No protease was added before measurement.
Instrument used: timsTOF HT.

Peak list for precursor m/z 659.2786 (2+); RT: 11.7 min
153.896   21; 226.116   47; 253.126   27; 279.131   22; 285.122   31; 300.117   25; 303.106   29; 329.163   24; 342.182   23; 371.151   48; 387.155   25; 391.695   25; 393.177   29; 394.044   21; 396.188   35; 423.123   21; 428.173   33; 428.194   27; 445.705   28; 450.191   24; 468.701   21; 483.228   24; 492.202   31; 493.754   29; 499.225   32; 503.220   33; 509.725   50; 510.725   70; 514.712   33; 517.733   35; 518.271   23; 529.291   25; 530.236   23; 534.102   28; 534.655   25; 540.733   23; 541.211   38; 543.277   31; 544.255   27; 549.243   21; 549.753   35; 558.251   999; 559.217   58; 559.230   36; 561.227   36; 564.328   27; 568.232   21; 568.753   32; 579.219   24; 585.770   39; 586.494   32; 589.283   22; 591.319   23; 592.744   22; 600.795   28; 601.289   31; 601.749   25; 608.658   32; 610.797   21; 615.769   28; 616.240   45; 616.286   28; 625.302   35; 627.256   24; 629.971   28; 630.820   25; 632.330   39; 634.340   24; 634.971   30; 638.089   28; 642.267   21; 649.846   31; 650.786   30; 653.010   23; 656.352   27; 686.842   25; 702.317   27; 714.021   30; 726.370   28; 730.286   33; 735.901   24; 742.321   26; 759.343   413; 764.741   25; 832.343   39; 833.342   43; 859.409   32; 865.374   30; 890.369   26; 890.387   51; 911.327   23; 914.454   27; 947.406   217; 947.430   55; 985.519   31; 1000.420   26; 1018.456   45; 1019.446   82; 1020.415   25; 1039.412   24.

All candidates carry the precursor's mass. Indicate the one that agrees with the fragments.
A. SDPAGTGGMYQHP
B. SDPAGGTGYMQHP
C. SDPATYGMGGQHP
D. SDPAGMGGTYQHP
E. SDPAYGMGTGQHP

Candidate D, SDPAGMGGTYQHP. Count the b and y ions that match: 12 for A, 11 for B, 9 for C, 16 for D and 9 for E.

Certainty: 99%
Fragment annotation:
y2 253.126
b3 300.117
b4 371.151
TYQ internal 393.177
b5 428.173
y10++ 509.725
TYQH internal 530.236
b6-H2O 541.211
y4 544.255
y11-H2O++ 549.243
y11++ 558.251
b6 559.217
b12-H2O++ 592.744
b12++ 601.749
y12++ 615.769
b7 616.240
y6 702.317
y7-NH3 742.321
y7 759.343
y8 890.387
y9 947.406
y10-H2O 1000.420
y10 1018.456